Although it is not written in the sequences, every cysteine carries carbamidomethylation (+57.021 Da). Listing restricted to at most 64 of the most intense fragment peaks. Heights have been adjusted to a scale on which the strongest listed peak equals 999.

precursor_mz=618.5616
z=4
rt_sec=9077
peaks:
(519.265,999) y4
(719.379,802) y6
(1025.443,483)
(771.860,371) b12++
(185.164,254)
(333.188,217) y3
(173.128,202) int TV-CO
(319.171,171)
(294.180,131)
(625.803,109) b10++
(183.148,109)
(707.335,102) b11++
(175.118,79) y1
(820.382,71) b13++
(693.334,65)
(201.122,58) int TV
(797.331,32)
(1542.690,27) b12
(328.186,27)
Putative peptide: LKEEYKVECAYEPITVWSAR (0.90)
Precursor mass error: -1.2 ppm | Matched intensity: 70% | Bond coverage: 8 of 19 | Observed mass: 2470.217 Da | Order taken from the database: L1-A10, T15-V16, S18-A19

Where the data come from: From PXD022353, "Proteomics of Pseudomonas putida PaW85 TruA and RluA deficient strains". The sample material stems from Pseudomonas putida KT2440. Conditions of this sample: strain: PaW85 (KT2440 isogenic); material: whole cells; genotype: rluA deletion; medium: M9 glucose + casamino acids; time: mid-log phase. Digestion enzyme: trypsin. Instrument | LTQ Orbitrap XL.